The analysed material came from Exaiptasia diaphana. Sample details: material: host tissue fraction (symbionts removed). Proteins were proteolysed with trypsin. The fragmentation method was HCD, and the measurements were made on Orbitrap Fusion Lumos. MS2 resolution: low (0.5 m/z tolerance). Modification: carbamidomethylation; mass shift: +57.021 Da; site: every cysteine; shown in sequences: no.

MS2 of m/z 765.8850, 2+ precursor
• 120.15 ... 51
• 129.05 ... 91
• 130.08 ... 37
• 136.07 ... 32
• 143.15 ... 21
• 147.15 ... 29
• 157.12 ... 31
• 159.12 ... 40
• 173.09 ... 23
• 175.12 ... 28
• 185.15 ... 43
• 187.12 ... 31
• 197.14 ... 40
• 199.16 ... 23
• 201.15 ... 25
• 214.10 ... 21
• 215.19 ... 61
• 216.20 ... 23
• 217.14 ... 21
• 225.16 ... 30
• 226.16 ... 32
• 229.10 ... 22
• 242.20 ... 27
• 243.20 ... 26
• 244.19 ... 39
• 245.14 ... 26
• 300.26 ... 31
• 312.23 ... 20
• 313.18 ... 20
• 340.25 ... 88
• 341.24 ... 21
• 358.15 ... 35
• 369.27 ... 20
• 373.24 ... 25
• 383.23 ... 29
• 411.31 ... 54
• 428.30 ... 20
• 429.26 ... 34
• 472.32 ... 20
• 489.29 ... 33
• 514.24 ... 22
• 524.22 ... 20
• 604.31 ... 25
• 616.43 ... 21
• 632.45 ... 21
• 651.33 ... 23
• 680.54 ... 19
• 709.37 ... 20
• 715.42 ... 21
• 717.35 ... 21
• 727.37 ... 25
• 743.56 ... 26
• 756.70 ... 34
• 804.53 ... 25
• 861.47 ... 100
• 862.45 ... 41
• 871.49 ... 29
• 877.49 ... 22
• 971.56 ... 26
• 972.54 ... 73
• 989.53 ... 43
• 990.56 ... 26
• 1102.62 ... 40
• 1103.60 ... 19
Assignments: {"y1 +K": 147.15, "y4 +NEV": 489.29, "y5 +D": 604.31, "y6 +L": 717.35, "y7 +S": 804.53, "y8 +G": 861.47, "y9 +Q": 989.53, "y10 +L": 1102.62, "b2 +Q(deam)L": 243.20, "b3 +D": 358.15, "b4 +A": 429.26, "b7 +LQG": 727.37, "y1-H2O": 129.05, "y2-NH3": 229.10, "y4-NH3": 472.32, "y9-H2O": 971.56, "b2-H2O": 225.16, "b2-NH3": 226.16, "b3-H2O": 340.25, "b4-H2O": 411.31, "b5-H2O": 524.22, "b7-H2O": 709.37, "a2": 215.19, "a5": 514.24, "prec-H2O++": 756.70, "y8 M+1": 862.45, "y9 M+1": 990.56, "y10 M+1": 1103.60}
Suggested sequence: Q(deam)LDALQGSLDNEVK
Certainty: 98%
Alternative assignments: n/a
Modified residues: deamidation on Q1; Formula: C64H107N17O26; Calculated monoisotopic mass: 1529.7573 Da; Intensity explained: 50%; Bond coverage: 10 of 13; Precursor neutral mass: 1529.755 Da